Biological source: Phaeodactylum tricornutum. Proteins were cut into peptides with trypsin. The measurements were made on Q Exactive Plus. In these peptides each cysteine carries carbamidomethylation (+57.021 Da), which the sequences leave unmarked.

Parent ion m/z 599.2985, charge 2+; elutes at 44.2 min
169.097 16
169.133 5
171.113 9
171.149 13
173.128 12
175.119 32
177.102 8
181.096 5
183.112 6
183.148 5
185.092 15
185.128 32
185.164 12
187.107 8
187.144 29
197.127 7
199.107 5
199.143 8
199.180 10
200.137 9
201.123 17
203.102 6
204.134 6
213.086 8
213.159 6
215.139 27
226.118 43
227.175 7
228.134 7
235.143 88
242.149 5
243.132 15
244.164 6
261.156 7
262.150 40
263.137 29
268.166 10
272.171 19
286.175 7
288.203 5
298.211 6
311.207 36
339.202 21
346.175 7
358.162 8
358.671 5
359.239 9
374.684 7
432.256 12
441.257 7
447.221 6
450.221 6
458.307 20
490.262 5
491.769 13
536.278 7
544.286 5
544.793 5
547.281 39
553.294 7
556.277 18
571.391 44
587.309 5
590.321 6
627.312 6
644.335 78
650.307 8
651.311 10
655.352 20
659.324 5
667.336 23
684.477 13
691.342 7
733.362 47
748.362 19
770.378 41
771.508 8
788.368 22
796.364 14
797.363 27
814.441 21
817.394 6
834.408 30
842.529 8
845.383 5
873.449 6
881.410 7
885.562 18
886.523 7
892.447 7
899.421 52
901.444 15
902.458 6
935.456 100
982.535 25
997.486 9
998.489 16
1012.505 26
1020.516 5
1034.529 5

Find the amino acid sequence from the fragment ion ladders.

The precursor has m/z 599.2985 and charge 2+, which gives a neutral mass of 1196.582 Da.

The y ions, taken from the C-terminus, build up from water plus a proton (19.018):
y1 175.119: +156.101 = R
y2 262.150: +87.031 = S
y4 490.262: +228.112 = maybe D + L/I, or E + V, or M + P; order not shown
y5 547.281: +57.019 = G
y6 733.362: +186.081 = W
y7 834.408: +101.046 = T
y8 935.456: +101.048 = T
y9 1034.529: +99.073 = V
From the end of the y ladder to the whole peptide (MH+): 163.06 = Y

b series | from N-terminus | start H+ (1.007):
b2 263.137: +262.130 = maybe V + Y; order not shown
b ion 651.311: +388.174 = an unresolved gap

Combined: YVTTWG{228.112}SR. These steps give only the mass of each gap.

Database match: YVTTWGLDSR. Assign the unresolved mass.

The gap of 228.112 is LD, calculated 228.111.
Total: 1196.583 Da calculated, 1196.582 Da from the precursor.

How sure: 0.99
Peak identities: y1 (175.119); a2 (235.143); y2 (262.150); b2 (263.137); b3-H2O (346.175); y6-NH3++ (358.671); b4-H2O (447.221); y4 (490.262); y5 (547.281); b5 (651.311); y6 (733.362); y7 (834.408); y8 (935.456); y9 (1034.529)